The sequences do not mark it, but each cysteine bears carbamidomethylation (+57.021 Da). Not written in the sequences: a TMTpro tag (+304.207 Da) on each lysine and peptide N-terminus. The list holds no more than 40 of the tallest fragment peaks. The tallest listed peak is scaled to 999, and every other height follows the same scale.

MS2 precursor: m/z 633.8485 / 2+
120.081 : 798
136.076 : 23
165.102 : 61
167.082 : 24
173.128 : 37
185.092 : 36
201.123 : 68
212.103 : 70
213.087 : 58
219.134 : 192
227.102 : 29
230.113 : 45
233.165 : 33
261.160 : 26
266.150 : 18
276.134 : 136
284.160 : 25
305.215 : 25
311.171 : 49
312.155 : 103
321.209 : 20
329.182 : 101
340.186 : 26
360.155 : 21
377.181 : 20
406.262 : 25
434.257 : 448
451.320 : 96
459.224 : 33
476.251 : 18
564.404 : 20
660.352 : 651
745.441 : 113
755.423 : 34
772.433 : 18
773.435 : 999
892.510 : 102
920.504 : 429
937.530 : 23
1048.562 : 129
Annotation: {"y2 +TV": 219.134, "b1 +E": 434.257, "b3 +PE": 660.352, "b4 +L": 773.435, "b5 +F": 920.504, "b6 +Q": 1048.562, "y2-18": 201.123, "y3-18": 329.182, "y4-18": 476.251, "b4-18": 755.423, "a1": 406.262, "a4": 745.441, "a5": 892.510, "int QT-18": 212.103, "int PE": 227.102, "int QT": 230.113, "int LF-28": 233.165, "int LF": 261.160, "int FQ": 276.134, "int PEL": 340.186, "int FQT": 377.181, "imm F": 120.081, "intact tag": 305.215}
Putative IDs:
- EPELFQTV (secure)
Mods: only the fixed ones; Precursor mass error: -0.3 ppm; Intensity explained: 87%; Bonds covered: 5 of 7; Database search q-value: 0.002; Protein match: EH domain-containing protein 1 (Ehd1, Q9WVK4); Observed mass: 1265.682 Da; Termini: one end was not made by the enzyme; Residues the ladder does not order: P2-E3, T7-V8

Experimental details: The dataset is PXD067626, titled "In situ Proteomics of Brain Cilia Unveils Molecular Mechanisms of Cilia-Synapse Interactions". The material is from Mus musculus. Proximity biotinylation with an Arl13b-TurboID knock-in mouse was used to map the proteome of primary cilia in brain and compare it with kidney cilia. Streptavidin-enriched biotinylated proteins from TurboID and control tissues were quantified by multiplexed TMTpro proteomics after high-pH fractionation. Recorded for this sample: extract: streptavidin-enriched biotinylated proteins; fraction: fraction 3. Protein digestion was performed with trypsin. Fragmentation technique: HCD.